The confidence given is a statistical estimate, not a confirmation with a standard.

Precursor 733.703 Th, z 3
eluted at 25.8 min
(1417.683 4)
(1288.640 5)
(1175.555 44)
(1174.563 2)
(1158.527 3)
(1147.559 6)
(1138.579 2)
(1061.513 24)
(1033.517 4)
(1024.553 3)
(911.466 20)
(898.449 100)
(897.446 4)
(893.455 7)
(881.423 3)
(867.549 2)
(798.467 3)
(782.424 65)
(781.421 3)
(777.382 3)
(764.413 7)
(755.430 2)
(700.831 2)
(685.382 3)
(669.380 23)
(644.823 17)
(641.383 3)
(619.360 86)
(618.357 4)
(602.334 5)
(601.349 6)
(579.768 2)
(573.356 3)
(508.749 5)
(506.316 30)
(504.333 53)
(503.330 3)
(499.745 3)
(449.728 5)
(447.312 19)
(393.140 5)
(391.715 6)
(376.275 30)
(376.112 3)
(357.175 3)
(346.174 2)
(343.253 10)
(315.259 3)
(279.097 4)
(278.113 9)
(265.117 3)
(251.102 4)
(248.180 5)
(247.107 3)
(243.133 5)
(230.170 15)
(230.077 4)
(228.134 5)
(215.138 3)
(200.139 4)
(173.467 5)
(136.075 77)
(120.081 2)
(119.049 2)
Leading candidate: (tmt)-LYYNDYNLEYN(deam)GAK(tmt)
Assignment confidence: 0.99
Mods: a TMT 6/10/11-plex tag on the N-terminus, deamidation on N11 and a TMT 6/10/11-plex tag on K14
Molecular formula: C96[13C]8H149N19[15N]2O31
Theoretical neutral mass: 2198.0937 Da
Intensity explained: 87%
Backbone bonds with an ion: 12 of 13
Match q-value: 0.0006
Protein: Beta-xylanase (CTHT_0050050, G0SBF1)
Location: 188-201
Observed mass: 2198.087 Da
Assigned peaks:
* 136.08 = immonium Y
* 200.14 = internal-NL-CO
* 215.14 = internal-LE-CO
* 228.13 = internal-NL
* 230.08 = internal-ND
* 230.17 = cleaved tag
* 243.13 = internal-LE
* 251.10 = internal-DY-CO
* 278.11 = internal-YN
* 279.10 = internal-DY
* 315.26 = a1
* 343.25 = b1
* 357.18 = internal-NLE
* 376.28 = y1
* 391.72 = y5²⁺
* 393.14 = internal-YND
* 447.31 = y2
* 504.33 = y3
* 506.32 = b2
* 601.35 = y4-H2O
* 602.33 = y4-NH3
* 619.36 = y4
* 641.38 = a3
* 669.38 = b3
* 782.42 = y5
* 881.42 = b5-NH3
* 893.46 = y6-H2O
* 898.45 = b5
* 911.47 = y6
* 1024.55 = y7
* 1033.52 = a6
* 1061.51 = b6
* 1147.56 = a7
* 1158.53 = b7-NH3
* 1175.56 = b7
* 1288.64 = b8
* 1417.68 = b9

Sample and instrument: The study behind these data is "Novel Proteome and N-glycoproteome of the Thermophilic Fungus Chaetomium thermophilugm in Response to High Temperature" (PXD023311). The material is from Thermochaetoides thermophila. Sample details: strain: CGMCC 3.17990; material: mycelium; medium: CCM medium; time: 3 days growth; temperature: 30, 50 and 55 °C mixed in one TMT set; fraction: 14. Enzyme: trypsin. How were the spectra acquired? On Q Exactive Plus, using HCD.